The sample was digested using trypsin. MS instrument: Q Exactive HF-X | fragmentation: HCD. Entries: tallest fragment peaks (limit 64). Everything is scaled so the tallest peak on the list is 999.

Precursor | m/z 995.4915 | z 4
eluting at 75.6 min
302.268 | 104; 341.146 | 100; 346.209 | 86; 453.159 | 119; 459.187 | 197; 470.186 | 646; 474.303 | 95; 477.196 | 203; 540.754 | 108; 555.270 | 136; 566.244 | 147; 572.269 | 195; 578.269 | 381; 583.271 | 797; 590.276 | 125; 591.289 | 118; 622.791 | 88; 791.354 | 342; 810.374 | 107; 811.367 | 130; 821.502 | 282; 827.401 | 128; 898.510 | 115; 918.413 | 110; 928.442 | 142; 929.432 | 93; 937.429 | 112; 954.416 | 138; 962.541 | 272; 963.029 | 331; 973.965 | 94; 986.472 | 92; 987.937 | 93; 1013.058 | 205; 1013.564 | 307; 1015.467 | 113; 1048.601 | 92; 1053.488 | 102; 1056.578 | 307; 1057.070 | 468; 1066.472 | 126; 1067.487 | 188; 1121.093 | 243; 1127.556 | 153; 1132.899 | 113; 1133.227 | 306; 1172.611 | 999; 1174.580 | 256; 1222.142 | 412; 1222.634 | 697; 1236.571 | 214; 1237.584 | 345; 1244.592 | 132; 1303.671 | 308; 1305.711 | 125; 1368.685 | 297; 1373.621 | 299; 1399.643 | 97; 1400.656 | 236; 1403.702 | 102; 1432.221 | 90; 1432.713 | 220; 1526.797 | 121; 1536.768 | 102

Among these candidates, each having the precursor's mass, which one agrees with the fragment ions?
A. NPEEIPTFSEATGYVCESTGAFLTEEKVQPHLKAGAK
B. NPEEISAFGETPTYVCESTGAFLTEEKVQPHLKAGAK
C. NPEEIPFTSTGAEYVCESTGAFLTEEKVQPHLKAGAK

Candidate C.

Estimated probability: 99%
Labelled peaks:
- 341.146: b(3)
- 346.209: y(4)
- 453.159: b(4)-NH3
- 470.186: b(4)
- 474.303: y(5)
- 566.244: b(5)-NH3
- 583.271: b(5)
- 810.374: b(7)-NH3
- 821.502: y(8)
- 827.401: b(7)
- 898.510: y(16)++
- 928.442: b(8)
- 962.541: y(18)++
- 1013.058: y(19)++
- 1013.564: y(19)++ isotope
- 1015.467: b(9)
- 1056.578: y(20)++
- 1121.093: y(21)++
- 1132.899: y(32)+++
- 1133.227: y(32)+++ isotope
- 1172.611: y(22)++
- 1222.142: y(23)++
- 1222.634: y(23)++ isotope
- 1244.592: b(12)
- 1303.671: y(24)++
- 1373.621: b(13)
- 1403.702: y(26)++
- 1432.221: y(27)++
- 1432.713: y(27)++ isotope